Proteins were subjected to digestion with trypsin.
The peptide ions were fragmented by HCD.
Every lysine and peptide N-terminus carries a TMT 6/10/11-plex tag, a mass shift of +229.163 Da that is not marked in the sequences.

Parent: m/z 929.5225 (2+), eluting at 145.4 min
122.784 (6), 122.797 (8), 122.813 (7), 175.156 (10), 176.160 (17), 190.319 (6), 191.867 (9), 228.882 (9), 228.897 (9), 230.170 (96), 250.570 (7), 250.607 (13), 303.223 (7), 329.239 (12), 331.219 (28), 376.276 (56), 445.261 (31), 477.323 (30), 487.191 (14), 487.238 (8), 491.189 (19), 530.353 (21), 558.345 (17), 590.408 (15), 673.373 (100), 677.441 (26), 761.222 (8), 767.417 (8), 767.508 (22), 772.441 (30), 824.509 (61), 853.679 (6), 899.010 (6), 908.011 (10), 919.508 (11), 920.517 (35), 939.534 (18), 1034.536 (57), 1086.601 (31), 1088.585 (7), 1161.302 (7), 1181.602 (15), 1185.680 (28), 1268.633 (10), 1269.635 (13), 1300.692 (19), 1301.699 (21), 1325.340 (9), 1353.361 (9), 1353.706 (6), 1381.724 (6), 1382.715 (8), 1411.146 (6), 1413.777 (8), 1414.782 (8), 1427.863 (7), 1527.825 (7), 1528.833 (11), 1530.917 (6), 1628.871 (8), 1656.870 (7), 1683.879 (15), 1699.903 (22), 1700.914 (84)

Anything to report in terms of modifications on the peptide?
No modification to report.

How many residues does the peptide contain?
12 residues long.

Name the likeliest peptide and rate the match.
TNLDVFDFSLTK
Estimated confidence: 99%

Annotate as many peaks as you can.
376.276 -> y1+; 477.323 -> y2+; 590.408 -> y3+; 677.441 -> y4+; 824.509 -> y5+; 939.534 -> y6+; 1086.601 -> y7+; 1185.680 -> y8+; 1300.692 -> y9+; 1413.777 -> y10+; 1527.825 -> y11+; 331.219 -> b1+; 445.261 -> b2+; 558.345 -> b3+; 673.373 -> b4+; 772.441 -> b5+; 919.508 -> b6+; 1034.536 -> b7+; 1181.602 -> b8+; 1268.633 -> b9+; 1381.724 -> b10+; 303.223 -> a1+; 530.353 -> a3+; 920.517 -> precursor-H2O++; 230.170 -> cleaved tag; 1269.635 -> b9+ iso1; 1301.699 -> y9+ iso1; 1414.782 -> y10+ iso1; 1528.833 -> y11+ iso1

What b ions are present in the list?
b1, b2, b3, b4, b5, b6, b7, b8, b9 and b10.

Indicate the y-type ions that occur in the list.
y1, y2, y3, y4, y5, y6, y7, y8, y9, y10 and y11.

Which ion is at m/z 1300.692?
m/z 1300.692: y9+, the last 9 residues (DVFDFSLTK), charge 1+.